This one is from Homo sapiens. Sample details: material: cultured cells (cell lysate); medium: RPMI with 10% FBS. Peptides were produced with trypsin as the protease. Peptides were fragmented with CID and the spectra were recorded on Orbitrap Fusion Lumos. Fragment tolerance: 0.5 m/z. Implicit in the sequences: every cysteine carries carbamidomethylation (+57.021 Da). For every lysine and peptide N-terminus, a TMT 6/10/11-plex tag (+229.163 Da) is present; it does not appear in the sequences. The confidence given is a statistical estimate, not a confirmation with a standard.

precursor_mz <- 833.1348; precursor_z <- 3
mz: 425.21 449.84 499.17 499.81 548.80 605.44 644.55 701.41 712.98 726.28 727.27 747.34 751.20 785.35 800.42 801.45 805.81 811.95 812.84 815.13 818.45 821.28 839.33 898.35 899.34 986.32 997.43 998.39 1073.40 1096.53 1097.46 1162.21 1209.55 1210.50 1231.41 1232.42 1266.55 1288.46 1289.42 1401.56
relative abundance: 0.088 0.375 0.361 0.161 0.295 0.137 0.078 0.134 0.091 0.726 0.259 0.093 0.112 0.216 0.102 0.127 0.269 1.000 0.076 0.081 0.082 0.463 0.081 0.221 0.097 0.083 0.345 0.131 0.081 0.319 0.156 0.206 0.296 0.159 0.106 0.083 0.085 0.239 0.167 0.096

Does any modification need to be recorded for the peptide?
Yes, specifically oxidation on M14.

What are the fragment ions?
425.21 [y3 +LHR], 726.28 [y6 +PGF], 839.33 [y7 +L], 986.32 [y8 +M(+15.99)], 1073.40 [y9 +S], 1231.41 [y11 +GT], 1288.46 [y12 +G], 644.55 [y12(2+)], 1401.56 [y13 +I], 701.41 [y13(2+)], 751.20 [y14(2+) +V], 800.42 [y15(2+) +V], 785.35 [b5], 898.35 [b6 +L], 449.84 [b6(2+)], 997.43 [b7 +V], 499.17 [b7(2+)], 1096.53 [b8 +V], 548.80 [b8(2+)], 1209.55 [b9 +I], 605.44 [b9(2+)], 1266.55 [b10 +G], 712.98 [b12(2+) +GT], 1162.21 [b20(2+)], 821.28 [y7-18], 747.34 [b13-18(2+)], 727.27 [y6 M+1], 899.34 [b6 M+1], 998.39 [b7 M+1], 1097.46 [b8 M+1], 1210.50 [b9 M+1], 1232.42 [y11 M+1], 1289.42 [y12 M+1]

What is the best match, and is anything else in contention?
QLAENLVVIGGTSM(+15.99)LPGFLHR
Assignment confidence: 99%

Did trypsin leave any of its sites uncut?
None.

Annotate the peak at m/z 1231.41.
The ion at m/z 1231.41 is y11, corresponding to the last 11 residues (GTSMLPGFLHR), charge 1+.

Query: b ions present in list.
b5, b6, b7, b8, b9, b10, b12 and b20.